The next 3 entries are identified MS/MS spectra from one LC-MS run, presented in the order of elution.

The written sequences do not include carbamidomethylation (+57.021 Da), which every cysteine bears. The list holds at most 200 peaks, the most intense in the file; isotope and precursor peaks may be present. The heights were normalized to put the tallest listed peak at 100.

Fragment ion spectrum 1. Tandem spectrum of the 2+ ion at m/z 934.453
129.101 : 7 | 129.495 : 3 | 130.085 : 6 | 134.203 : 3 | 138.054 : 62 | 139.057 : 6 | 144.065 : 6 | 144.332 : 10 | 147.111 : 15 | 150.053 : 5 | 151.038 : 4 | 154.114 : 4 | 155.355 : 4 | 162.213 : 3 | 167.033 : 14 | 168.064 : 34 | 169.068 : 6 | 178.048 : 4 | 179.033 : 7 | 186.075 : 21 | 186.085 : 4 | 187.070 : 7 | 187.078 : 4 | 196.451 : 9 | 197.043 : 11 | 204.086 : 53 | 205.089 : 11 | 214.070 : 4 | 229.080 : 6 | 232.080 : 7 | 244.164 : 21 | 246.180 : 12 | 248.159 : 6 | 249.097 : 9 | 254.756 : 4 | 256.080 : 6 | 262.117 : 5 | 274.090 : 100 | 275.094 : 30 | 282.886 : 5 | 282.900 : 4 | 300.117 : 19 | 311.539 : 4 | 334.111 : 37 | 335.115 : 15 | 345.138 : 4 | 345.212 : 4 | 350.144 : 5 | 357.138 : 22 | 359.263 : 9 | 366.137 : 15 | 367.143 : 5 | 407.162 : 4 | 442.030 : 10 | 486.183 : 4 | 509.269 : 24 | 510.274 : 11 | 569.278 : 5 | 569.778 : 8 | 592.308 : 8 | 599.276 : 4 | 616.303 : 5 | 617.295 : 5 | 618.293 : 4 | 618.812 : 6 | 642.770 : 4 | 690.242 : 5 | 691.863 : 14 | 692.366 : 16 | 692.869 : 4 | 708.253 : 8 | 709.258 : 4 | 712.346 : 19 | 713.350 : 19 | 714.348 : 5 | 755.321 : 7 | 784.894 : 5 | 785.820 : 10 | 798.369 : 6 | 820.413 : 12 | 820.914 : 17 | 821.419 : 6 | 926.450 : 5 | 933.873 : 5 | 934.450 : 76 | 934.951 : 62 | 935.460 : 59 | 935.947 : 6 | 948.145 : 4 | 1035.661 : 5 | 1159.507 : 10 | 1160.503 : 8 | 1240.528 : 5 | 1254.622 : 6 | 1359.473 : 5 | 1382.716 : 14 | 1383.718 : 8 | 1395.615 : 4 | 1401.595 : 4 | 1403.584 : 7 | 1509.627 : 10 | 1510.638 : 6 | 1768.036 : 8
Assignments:
147.111	y1
246.180	y2
359.263	y3
1382.716	y12
691.863	y12^2
784.894	y14^2
820.413	y15^2
229.080	b2
300.117	b3
357.138	b4
486.183	b5
1509.627	b14
755.321	b14^2
129.101	y1-H2O
130.085	y1-NH3
934.450	p^2
692.366	y12^2 M+1
692.869	y12^2 M+2
820.914	y15^2 M+1
821.419	y15^2 M+2
934.951	p^2 M+1
935.460	p^2 M+2
1383.718	y12 M+1
1510.638	b14 M+1
Sequences that fit:
1. [+42.0106]-ADAGEPEGPERKDDIVK, probability 0.90
PTMs: acetylation on the N-terminus; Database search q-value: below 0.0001

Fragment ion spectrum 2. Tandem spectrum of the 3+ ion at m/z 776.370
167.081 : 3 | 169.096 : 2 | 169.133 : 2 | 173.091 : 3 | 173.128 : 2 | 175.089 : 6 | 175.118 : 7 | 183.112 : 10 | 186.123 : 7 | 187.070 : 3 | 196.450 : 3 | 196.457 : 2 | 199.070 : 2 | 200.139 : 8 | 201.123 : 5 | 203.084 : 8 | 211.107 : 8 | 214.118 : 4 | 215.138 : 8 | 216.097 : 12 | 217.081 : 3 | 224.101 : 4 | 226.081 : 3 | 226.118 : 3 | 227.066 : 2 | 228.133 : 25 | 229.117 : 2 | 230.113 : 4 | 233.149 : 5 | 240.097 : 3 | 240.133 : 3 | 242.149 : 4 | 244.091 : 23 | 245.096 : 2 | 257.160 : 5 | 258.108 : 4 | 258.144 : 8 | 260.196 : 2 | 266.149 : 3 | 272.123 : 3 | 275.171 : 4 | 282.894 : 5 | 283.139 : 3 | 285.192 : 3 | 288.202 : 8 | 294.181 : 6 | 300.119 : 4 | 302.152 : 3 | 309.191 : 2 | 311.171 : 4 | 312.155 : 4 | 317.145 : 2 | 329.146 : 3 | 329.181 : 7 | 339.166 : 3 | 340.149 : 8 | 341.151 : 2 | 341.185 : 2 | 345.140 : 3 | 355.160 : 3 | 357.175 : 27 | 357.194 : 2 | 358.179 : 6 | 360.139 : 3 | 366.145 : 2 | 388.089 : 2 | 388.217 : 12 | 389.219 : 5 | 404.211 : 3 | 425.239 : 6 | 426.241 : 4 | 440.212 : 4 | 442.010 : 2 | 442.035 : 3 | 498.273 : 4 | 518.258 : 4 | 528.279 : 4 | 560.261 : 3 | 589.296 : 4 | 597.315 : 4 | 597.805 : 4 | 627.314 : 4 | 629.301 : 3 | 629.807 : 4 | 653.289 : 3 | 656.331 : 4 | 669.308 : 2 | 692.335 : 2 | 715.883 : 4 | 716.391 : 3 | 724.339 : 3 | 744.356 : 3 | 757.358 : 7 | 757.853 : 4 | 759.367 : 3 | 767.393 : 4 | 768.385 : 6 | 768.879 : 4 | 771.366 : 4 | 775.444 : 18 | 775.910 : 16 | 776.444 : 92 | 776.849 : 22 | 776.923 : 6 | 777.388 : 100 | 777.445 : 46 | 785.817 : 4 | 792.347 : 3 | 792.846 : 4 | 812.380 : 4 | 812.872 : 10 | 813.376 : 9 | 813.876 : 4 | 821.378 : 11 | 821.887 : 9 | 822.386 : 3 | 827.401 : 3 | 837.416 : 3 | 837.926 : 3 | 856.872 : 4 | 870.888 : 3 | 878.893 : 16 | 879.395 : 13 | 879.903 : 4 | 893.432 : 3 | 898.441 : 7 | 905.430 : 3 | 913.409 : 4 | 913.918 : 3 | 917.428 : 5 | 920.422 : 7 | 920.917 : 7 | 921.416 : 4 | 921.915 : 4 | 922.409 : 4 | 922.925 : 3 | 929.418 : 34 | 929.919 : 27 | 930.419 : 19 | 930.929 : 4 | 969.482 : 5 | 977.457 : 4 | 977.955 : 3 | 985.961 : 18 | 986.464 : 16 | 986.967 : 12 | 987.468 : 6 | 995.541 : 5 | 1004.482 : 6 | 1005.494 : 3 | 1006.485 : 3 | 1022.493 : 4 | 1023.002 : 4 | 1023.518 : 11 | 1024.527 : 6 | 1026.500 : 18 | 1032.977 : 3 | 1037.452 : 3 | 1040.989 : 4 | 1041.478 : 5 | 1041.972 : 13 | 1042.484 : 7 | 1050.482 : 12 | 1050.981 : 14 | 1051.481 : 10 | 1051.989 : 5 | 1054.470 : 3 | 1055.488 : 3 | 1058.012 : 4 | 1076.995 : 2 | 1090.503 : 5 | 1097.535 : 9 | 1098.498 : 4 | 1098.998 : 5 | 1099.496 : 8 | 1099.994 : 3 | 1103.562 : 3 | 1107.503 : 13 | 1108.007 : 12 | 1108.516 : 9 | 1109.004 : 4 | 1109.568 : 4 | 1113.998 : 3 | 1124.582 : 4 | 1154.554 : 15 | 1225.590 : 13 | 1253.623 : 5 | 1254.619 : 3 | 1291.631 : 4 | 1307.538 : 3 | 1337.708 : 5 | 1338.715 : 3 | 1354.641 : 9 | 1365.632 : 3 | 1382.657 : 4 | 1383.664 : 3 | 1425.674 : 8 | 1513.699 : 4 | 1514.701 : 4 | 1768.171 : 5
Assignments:
275.171	y2
404.211	y3
518.258	y4
589.296	y5
995.541	y8
498.273	y8^2
1124.582	y9
1253.623	y10
627.314	y10^2
1382.657	y11
1513.699	y12
757.358	y12^2
821.378	y13^2
878.893	y14^2
929.418	y15^2
985.961	y16^2
1050.482	y17^2
1107.503	y18^2
228.133	b2
357.175	b3
905.430	b15^2
257.160	y2-H2O
258.144	y2-NH3
1365.632	y11-NH3
812.380	y13-H2O^2
812.872	y13-NH3^2
920.422	y15-H2O^2
977.457	y16-NH3^2
1041.478	y17-H2O^2
1041.972	y17-NH3^2
1098.498	y18-H2O^2
211.107	b2-NH3
339.166	b3-H2O
340.149	b3-NH3
669.308	b6-NH3
200.139	a2
329.181	a3
199.070	TD-H2O internal
215.138	LT internal
216.097	NE-CO internal
217.081	TD internal
226.081	NE-H2O internal
230.113	EQ-CO internal
240.097	EQ-H2O internal
244.091	NE internal
258.108	EQ internal
345.140	TDQ internal
245.096	NE internal M+1
341.151	b3-NH3 M+1
358.179	b3 M+1
757.853	y12^2 M+1
813.376	y13-NH3^2 M+1
813.876	y13-NH3^2 M+2
821.887	y13^2 M+1
822.386	y13^2 M+2
879.395	y14^2 M+1
879.903	y14^2 M+2
920.917	y15-H2O^2 M+1
921.416	y15-H2O^2 M+2
921.915	y15-H2O^2 M+3
929.919	y15^2 M+1
930.419	y15^2 M+2
930.929	y15^2 M+3
977.955	y16-NH3^2 M+1
986.464	y16^2 M+1
986.967	y16^2 M+2
987.468	y16^2 M+3
1050.981	y17^2 M+1
1051.481	y17^2 M+2
1051.989	y17^2 M+3
1098.998	y18-H2O^2 M+1
1099.496	y18-H2O^2 M+2
1099.994	y18-H2O^2 M+3
1108.007	y18^2 M+1
1108.516	y18^2 M+2
1254.619	y10 M+1
1383.664	y11 M+1
1514.701	y12 M+1
Sequences that fit:
1. INELTDQMEEEHRIANEQK, probability 0.99
PTMs: none; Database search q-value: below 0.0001

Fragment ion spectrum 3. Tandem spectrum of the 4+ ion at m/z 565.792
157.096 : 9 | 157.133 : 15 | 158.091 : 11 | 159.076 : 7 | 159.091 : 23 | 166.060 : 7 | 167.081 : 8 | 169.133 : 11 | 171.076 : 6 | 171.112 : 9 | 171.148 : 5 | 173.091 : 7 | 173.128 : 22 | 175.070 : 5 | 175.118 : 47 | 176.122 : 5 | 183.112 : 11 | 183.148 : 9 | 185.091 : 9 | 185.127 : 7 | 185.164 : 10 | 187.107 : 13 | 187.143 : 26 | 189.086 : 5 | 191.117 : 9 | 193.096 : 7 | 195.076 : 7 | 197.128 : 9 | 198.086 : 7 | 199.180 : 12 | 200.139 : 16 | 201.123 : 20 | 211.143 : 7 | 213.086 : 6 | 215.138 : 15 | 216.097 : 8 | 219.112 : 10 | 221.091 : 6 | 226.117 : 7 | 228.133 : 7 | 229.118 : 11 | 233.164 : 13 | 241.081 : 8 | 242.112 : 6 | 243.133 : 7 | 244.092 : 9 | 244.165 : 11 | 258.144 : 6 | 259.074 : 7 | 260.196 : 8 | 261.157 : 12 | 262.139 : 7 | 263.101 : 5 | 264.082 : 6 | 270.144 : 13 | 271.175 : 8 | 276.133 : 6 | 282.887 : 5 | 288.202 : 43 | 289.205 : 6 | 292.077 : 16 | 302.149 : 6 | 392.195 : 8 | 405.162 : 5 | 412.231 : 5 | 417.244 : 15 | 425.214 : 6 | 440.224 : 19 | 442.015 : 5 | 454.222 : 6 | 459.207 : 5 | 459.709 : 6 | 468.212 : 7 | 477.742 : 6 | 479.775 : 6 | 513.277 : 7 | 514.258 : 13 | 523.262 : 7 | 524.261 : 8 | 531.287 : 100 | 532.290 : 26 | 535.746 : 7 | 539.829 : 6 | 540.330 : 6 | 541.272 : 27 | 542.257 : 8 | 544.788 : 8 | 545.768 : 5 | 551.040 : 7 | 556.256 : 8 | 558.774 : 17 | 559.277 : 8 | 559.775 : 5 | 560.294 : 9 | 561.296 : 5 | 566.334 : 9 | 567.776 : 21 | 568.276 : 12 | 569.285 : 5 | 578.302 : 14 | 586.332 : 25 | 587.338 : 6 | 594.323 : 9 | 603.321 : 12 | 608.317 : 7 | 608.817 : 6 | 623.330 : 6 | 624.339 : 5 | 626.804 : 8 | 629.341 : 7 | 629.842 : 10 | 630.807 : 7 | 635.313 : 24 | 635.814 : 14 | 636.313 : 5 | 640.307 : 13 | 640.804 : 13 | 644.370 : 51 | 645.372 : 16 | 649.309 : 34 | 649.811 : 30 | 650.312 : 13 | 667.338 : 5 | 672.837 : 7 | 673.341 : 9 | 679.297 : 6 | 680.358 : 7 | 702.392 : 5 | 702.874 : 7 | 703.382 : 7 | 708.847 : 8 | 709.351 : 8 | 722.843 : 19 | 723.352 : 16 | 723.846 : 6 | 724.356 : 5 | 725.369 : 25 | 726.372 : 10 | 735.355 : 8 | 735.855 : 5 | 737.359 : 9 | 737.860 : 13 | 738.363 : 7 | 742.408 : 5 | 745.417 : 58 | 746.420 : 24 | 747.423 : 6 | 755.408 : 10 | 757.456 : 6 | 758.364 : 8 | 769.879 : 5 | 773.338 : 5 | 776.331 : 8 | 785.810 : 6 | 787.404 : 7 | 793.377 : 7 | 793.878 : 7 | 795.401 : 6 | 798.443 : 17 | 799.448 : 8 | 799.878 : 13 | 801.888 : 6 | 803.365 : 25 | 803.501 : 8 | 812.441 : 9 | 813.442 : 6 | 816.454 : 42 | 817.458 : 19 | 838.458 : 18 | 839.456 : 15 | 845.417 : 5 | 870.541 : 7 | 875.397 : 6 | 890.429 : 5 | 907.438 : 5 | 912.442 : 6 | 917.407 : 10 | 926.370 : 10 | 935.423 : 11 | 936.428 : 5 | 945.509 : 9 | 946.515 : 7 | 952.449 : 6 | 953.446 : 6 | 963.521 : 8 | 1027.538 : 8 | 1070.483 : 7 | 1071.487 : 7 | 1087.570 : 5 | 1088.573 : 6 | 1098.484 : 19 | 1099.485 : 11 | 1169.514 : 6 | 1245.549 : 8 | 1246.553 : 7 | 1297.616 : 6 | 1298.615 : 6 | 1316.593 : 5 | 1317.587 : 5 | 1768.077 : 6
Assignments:
175.118	y1
288.202	y2
417.244	y3
531.287	y4
644.370	y5
745.417	y6
816.454	y7
963.521	y8
200.139	b2
228.133	b5^2
524.261	b10^2
567.776	b11^2
1297.616	b12
649.309	b12^2
722.843	b13^2
758.364	b14^2
158.091	y1-NH3
271.175	y2-NH3
513.277	y4-H2O
514.258	y4-NH3
798.443	y7-H2O
945.509	y8-H2O
183.112	b2-NH3
558.774	b11-H2O^2
640.307	b12-H2O^2
799.878	b15-H2O^2
157.096	PS-CO internal
159.076	SA internal
167.081	PS-H2O internal
171.076	TS-H2O internal
173.091	AT internal
185.091	PS internal
187.143	TI-CO internal
189.086	TS internal
191.117	FA-CO internal
197.128	TI-H2O internal
198.086	SAG-H2O internal
215.138	TI internal
216.097	SAG internal
219.112	FA internal
243.133	EL internal
244.092	NE internal
176.122	y1 M+1
289.205	y2 M+1
532.290	y4 M+1
559.277	b11-H2O^2 M+1
559.775	b11-H2O^2 M+2
568.276	b11^2 M+1
640.804	b12-H2O^2 M+1
645.372	y5 M+1
649.811	b12^2 M+1
650.312	b12^2 M+2
746.420	y6 M+1
747.423	y6 M+2
799.448	y7-H2O M+1
817.458	y7 M+1
946.515	y8-H2O M+1
1298.615	b12 M+1
Sequences that fit:
1. KAPSAGRDYTSYFATINELR, probability 0.99
PTMs: none; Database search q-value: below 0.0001

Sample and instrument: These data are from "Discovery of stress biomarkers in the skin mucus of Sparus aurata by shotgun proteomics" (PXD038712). In terms of species, the sample is from Sparus aurata. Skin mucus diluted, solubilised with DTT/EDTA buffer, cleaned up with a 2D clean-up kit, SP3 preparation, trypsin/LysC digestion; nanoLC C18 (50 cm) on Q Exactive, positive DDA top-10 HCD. Experimental condition: material: skin mucus; treatment: hypoxia. Protease used: trypsin. Spectra were acquired on Q Exactive.